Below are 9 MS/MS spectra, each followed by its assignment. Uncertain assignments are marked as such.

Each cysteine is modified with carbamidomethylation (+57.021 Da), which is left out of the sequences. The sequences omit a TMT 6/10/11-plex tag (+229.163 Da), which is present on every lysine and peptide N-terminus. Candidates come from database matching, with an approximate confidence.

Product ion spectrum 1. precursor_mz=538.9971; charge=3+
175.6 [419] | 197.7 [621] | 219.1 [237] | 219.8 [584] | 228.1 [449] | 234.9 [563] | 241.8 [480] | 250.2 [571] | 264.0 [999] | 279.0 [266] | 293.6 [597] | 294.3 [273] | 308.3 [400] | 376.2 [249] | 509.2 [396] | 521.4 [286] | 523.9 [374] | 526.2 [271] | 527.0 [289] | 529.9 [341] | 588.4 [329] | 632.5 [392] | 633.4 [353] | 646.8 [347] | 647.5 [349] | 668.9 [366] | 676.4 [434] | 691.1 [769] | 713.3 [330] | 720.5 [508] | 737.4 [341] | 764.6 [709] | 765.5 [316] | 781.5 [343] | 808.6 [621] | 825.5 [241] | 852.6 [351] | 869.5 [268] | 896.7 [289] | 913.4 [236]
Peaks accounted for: no assignments
What it could be: unknown

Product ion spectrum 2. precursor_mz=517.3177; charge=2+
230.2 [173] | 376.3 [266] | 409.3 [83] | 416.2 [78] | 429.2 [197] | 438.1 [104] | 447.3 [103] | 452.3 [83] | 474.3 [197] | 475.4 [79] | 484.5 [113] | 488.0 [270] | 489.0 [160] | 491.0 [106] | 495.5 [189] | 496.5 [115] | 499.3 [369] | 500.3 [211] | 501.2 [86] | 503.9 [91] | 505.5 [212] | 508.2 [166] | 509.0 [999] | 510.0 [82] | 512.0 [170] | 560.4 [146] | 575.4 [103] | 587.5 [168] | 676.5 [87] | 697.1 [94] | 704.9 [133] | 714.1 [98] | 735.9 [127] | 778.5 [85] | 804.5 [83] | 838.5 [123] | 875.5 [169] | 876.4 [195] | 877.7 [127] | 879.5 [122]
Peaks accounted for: no assignments
What it could be: unknown

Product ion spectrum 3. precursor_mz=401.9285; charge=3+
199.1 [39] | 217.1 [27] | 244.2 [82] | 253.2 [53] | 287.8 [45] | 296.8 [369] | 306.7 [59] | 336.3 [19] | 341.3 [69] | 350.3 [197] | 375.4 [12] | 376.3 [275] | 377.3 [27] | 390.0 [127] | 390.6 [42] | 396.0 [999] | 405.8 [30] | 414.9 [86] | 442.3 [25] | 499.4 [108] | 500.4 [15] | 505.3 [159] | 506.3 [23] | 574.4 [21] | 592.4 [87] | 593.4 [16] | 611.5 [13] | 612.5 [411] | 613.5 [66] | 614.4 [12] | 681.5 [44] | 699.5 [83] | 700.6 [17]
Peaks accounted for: y1 +K 376.3, y2 +E 505.3, y2²⁺ 253.2, y3 +S 592.4, y3²⁺ 296.8, b4 612.5, b4²⁺ 306.7, b5 +S 699.5, b5²⁺ 350.3, b6²⁺ +E 414.9, y3-H2O 574.4, b5-H2O 681.5, b5-H2O²⁺ 341.3, b6-H2O²⁺ 405.8, parent-H2O³⁺ 396.0, y1 isotope 377.3, y2 isotope 506.3, y3 isotope 593.4, b4 isotope 613.5, b5 isotope 700.6
What it could be:
1. VAIVSEK (60%)

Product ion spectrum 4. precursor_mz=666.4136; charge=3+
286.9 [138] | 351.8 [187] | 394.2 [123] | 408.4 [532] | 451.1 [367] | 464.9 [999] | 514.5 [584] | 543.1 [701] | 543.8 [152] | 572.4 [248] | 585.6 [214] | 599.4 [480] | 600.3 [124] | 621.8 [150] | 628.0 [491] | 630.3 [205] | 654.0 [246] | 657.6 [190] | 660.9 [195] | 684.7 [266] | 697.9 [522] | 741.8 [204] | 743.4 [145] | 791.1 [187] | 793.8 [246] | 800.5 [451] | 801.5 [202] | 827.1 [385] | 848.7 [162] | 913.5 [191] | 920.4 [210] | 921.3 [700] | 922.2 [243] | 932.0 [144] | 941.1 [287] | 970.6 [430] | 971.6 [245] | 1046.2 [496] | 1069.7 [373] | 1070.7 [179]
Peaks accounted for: no assignments
What it could be: no peptide assigned

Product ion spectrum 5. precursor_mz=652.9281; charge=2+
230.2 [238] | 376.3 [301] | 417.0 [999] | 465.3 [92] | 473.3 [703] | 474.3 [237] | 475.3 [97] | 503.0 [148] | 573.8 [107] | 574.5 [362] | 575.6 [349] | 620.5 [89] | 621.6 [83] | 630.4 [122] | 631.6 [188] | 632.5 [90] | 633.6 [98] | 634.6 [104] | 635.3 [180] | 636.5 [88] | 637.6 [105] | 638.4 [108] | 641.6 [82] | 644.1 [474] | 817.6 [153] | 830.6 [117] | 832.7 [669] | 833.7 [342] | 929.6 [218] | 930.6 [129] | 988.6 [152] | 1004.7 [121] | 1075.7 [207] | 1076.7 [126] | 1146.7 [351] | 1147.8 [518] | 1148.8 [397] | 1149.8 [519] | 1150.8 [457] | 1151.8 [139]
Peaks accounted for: y1 +K 376.3, y2 +V 475.3, y5 +FLP 832.7, y5²⁺ 417.0, y6 +R 988.6, b2 +SR 473.3, b3 +F 620.5, b5 +LP 830.6, b6 +V 929.6, b6²⁺ 465.3, parent-H2O²⁺ 644.1, b2 isotope 474.3, y5 isotope 833.7, b6 isotope 930.6
What it could be:
1. SRFLPVK (35%)

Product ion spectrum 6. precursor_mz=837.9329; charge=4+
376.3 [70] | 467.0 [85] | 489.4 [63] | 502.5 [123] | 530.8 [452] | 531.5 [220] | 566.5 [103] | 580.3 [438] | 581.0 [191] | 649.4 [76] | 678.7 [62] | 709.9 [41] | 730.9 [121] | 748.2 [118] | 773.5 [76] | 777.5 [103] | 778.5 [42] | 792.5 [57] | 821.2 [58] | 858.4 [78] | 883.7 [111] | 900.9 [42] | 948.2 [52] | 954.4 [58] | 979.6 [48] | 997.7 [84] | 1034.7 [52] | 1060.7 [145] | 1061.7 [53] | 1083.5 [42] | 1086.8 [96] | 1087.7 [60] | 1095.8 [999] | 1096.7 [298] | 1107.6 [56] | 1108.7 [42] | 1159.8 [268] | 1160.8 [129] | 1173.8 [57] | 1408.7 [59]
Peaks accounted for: no assignments
What it could be: none found

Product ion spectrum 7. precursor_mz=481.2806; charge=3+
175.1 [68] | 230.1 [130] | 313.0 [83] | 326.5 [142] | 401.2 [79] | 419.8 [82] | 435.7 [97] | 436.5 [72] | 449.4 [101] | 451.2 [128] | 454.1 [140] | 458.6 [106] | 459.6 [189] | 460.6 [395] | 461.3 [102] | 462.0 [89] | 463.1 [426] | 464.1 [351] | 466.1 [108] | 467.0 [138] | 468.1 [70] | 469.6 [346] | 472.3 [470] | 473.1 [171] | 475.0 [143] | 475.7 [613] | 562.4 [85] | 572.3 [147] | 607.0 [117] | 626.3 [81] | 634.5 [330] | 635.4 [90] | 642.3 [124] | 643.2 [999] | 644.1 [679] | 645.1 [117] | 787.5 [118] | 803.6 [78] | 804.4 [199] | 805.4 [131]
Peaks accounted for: y1 +R 175.1, y6²⁺ 435.7, b2 +GN 401.2, b4 +NG 572.3, b7²⁺ +PPK 562.4, b9²⁺ +SG 634.5
What it could be:
1. GNNGPPKSGR (70%)

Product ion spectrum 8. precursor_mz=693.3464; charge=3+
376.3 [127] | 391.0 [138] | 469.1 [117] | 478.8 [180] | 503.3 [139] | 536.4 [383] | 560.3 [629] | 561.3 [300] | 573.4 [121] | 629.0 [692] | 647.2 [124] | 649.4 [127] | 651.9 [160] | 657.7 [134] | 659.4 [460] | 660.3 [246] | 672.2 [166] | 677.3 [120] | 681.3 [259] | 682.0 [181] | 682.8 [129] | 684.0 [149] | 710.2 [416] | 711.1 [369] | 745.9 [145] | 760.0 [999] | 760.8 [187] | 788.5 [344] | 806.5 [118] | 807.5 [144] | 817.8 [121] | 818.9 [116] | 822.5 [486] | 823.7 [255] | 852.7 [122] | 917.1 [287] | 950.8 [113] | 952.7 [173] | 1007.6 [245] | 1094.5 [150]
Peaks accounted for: no assignments
What it could be: none found

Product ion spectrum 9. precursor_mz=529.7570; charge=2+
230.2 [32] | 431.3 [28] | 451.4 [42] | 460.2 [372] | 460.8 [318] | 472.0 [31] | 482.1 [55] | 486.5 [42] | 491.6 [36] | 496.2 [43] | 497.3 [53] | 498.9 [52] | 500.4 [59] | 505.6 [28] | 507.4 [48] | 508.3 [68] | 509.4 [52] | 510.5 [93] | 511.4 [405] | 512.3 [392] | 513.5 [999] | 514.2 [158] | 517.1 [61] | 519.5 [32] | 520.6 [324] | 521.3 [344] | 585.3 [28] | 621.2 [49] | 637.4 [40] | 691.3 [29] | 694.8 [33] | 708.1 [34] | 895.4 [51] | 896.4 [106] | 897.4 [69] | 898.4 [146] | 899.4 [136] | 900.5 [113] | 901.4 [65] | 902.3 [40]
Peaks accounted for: no assignments
What it could be: unidentified

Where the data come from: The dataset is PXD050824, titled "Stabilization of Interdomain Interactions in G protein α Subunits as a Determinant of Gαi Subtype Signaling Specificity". The sample was taken from Homo sapiens. The protein sample was treated with trypsin for digestion. Acquired on Orbitrap Fusion with CID. MS2 resolution: low (0.5 m/z tolerance).